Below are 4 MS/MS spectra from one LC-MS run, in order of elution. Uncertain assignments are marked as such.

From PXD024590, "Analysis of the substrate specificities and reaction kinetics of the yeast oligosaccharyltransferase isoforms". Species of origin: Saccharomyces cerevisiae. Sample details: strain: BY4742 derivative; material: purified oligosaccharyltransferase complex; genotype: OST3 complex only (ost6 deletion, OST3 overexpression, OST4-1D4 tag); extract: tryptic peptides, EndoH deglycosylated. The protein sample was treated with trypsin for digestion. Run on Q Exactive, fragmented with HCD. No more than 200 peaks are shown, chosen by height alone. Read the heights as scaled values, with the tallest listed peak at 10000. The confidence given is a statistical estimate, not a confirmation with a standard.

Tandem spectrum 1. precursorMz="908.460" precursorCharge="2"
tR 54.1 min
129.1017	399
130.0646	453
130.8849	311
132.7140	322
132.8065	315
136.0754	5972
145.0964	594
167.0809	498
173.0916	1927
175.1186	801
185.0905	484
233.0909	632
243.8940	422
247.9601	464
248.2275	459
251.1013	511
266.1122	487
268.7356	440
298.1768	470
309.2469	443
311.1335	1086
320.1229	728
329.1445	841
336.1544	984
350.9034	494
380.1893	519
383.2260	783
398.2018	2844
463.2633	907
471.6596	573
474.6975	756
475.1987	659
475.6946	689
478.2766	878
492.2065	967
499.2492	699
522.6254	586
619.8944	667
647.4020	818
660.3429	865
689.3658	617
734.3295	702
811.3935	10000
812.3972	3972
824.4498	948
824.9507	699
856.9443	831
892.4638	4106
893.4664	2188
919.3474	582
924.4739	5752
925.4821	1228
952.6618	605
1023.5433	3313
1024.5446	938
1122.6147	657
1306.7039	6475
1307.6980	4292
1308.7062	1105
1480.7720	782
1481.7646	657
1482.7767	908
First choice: TAYSSPSVVLPSQTPD[-18.0106]GK
Probability correct: 85%
Formula: C80H126N20O28; Bonds covered: 9 of 17; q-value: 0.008; Measured neutral mass: 1814.905 Da
Matched peaks: 129.1017 -> y1-H2O, 136.0754 -> imm(Y), 145.0964 -> a2, 167.0809 -> internal SP-H2O, 173.0916 -> b2, 185.0905 -> internal SP, 233.0909 -> internal YS-H2O, 251.1013 -> internal YS, 298.1768 -> internal LPS, 336.1544 -> b3, 380.1893 -> y4-H2O, 383.2260 -> internal PSVV, 398.2018 -> y4, 492.2065 -> b5-H2O, 499.2492 -> y5, 811.3935 -> y8, 812.3972 -> y8 13C, 924.4739 -> y9, 925.4821 -> y9 13C, 1023.5433 -> y10, 1024.5446 -> y10 13C, 1122.6147 -> y11, 1306.7039 -> y13, 1307.6980 -> y13 13C, 1308.7062 -> y13 13C2, 1480.7720 -> y15, 1481.7646 -> y15 13C, 1482.7767 -> y15 13C2

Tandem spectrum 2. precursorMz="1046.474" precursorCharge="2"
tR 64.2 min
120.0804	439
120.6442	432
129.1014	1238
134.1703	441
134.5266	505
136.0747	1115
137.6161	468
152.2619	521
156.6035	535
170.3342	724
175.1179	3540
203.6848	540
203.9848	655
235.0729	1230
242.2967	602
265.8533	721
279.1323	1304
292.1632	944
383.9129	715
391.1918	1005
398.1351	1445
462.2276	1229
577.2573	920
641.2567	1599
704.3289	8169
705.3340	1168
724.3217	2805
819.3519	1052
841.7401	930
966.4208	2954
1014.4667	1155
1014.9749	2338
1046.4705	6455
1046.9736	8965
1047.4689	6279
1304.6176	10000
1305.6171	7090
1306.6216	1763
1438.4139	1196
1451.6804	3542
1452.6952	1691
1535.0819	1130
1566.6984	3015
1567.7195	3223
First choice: M[+15.9949]SYKDFPQLFN[+0.9840]GGQATDR
Probability correct: 99%
Formula: C91H134N24O31S; Bonds covered: 11 of 17; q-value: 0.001; Measured neutral mass: 2090.933 Da
Matched peaks: 120.0804 -> imm(F), 136.0747 -> imm(Y), 175.1179 -> y1, 235.0729 -> b2, 292.1632 -> internal YK, 391.1918 -> y3, 398.1351 -> b3, 462.2276 -> y4, 577.2573 -> b5-CH4SO, 641.2567 -> b5, 704.3289 -> y7, 705.3340 -> y7 13C, 724.3217 -> b6-CH4SO, 819.3519 -> y8, 966.4208 -> y9, 1014.4667 -> p-CH4SO++, 1014.9749 -> p-CH4SO++ 13C, 1046.4705 -> p++, 1046.9736 -> p++ 13C, 1047.4689 -> p++ 13C2, 1304.6176 -> y12, 1305.6171 -> y12 13C, 1306.6216 -> y12 13C2, 1451.6804 -> y13, 1452.6952 -> y13 13C, 1566.6984 -> y14

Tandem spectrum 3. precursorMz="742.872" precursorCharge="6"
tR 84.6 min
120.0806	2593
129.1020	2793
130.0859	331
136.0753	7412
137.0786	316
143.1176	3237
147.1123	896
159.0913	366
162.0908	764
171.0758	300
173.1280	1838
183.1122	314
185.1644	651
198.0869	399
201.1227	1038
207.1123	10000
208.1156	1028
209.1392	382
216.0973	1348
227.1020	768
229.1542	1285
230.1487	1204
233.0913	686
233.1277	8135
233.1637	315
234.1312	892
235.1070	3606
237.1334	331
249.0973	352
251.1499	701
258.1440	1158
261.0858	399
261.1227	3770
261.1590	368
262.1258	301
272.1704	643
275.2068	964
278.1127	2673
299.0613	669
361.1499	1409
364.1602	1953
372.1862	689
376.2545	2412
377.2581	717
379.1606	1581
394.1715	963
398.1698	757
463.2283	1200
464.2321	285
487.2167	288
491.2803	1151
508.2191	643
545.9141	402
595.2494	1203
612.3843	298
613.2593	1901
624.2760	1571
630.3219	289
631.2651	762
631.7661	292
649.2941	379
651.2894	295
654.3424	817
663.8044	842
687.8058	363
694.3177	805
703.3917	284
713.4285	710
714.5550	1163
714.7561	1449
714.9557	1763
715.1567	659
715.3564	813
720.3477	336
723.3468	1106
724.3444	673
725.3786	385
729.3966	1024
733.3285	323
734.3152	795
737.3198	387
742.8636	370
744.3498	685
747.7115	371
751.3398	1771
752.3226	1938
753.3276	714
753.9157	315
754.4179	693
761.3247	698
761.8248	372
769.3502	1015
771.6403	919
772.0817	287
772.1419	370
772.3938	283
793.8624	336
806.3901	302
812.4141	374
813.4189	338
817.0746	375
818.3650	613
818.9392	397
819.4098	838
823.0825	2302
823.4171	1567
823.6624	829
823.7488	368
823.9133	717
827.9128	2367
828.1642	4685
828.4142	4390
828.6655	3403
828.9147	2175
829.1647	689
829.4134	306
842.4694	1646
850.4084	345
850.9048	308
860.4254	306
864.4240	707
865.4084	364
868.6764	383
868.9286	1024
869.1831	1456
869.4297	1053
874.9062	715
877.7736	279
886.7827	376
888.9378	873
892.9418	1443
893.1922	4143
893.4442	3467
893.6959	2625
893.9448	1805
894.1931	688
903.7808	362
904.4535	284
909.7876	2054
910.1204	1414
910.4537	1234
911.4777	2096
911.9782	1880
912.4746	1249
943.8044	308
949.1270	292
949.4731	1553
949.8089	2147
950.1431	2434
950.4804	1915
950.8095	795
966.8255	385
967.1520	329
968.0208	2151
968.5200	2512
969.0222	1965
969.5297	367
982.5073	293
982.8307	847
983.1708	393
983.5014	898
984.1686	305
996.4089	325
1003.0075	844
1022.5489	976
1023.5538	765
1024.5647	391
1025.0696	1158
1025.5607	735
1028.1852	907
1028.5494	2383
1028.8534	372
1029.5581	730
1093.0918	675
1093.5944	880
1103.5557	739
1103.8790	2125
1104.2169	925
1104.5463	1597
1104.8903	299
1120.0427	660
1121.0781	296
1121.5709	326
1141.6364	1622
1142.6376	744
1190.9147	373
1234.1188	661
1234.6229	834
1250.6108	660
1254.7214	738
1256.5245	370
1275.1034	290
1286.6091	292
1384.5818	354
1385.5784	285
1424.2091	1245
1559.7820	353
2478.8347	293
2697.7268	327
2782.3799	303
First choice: SFYNTVGIPYPEHVGMSEEQHLLWETNRLPLSAYDTKK as its M+2 isotope
Probability correct: 85%
Formula: C202H301N51O61S; Bonds covered: 21 of 37; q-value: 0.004; Measured neutral mass: 4451.188 Da (M+2 peak)
Matched peaks: 120.0806 -> imm(F), 129.1020 -> y1-H2O, 130.0859 -> y1-NH3, 136.0753 -> imm(Y), 137.0786 -> imm(Y) 13C, 147.1123 -> y1, 159.0913 -> imm(W), 207.1123 -> a2, 208.1156 -> a2 13C, 235.1070 -> b2, 258.1440 -> internal TVG, 275.2068 -> y2, 361.1499 -> internal YNT-H2O, 364.1602 -> internal PEH, 372.1862 -> internal NTVG, 376.2545 -> y3, 377.2581 -> y3 13C, 379.1606 -> internal YNT, 398.1698 -> b3, 463.2283 -> internal PEHV, 464.2321 -> internal PEHV 13C, 487.2167 -> internal PYPE, 491.2803 -> y4, 595.2494 -> b5-H2O, 613.2593 -> b5, 624.2760 -> internal PYPEH, 651.2894 -> internal PEHVGM, 654.3424 -> y5, 694.3177 -> b6-H2O, 703.3917 -> y12++, 723.3468 -> internal PYPEHV, 724.3444 -> internal PYPEHV 13C, 725.3786 -> y6, 751.3398 -> b7-H2O, 752.3226 -> b7-NH3, 753.3276 -> b7-NH3 13C, 753.9157 -> y13++, 754.4179 -> y13++ 13C, 769.3502 -> b7, 812.4141 -> y7, 813.4189 -> y7 13C, 864.4240 -> b8-H2O, 865.4084 -> b8-NH3, 886.7827 -> y22+++, 911.4777 -> y15++, 911.9782 -> y15++ 13C, 912.4746 -> y15++ 13C2, 949.4731 -> y24+++, 949.8089 -> y24+++ 13C, 950.1431 -> y24+++ 13C2, 950.4804 -> y24+++ 13C3, 968.0208 -> y16++, 968.5200 -> y16++ 13C, 969.0222 -> y16++ 13C2, 969.5297 -> y16++ 13C3, 1022.5489 -> y9, 1023.5538 -> y9 13C, 1024.5647 -> y9 13C2, 1028.1852 -> y26+++, 1093.0918 -> y18++, 1093.5944 -> y18++ 13C, 1103.5557 -> y28+++

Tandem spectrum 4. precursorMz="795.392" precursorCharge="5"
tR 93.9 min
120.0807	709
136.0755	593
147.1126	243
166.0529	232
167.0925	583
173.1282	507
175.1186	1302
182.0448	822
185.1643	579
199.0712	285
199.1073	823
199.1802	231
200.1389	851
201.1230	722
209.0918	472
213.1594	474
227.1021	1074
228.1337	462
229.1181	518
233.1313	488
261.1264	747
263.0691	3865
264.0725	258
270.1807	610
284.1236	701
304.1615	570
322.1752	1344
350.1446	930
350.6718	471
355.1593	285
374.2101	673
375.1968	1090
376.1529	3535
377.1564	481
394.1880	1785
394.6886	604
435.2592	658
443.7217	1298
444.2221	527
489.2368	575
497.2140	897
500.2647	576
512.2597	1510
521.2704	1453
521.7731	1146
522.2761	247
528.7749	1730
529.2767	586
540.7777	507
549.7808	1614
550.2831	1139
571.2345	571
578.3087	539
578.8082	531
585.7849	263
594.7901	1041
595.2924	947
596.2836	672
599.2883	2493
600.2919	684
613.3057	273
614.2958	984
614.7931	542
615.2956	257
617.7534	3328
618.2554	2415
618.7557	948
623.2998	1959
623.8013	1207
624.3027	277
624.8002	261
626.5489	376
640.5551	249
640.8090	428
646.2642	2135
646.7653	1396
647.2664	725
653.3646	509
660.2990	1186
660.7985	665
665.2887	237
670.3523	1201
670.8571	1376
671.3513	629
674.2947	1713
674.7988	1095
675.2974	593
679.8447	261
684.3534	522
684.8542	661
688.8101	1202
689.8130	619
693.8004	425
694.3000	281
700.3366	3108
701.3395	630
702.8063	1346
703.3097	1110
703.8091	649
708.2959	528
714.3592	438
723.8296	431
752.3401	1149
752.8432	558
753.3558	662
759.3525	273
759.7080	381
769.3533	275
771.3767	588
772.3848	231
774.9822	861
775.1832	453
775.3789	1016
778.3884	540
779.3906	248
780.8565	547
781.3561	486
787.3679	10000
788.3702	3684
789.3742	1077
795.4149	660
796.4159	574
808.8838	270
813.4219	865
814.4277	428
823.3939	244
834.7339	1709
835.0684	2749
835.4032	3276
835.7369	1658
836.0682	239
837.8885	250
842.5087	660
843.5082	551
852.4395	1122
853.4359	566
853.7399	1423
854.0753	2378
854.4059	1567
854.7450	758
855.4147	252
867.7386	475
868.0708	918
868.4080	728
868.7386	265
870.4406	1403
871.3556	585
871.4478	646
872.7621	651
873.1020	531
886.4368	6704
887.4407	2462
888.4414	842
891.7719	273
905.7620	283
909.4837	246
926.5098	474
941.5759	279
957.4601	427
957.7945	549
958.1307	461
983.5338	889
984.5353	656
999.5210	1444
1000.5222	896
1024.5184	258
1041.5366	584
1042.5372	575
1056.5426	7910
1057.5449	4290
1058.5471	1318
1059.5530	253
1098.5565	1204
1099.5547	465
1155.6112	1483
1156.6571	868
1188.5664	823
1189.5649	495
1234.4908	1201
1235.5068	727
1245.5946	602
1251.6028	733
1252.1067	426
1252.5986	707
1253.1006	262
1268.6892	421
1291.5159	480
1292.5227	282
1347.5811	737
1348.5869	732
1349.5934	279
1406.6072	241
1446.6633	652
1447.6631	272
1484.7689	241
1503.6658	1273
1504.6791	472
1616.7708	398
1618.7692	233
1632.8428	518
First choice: unassigned
Measured neutral mass: 3971.924 Da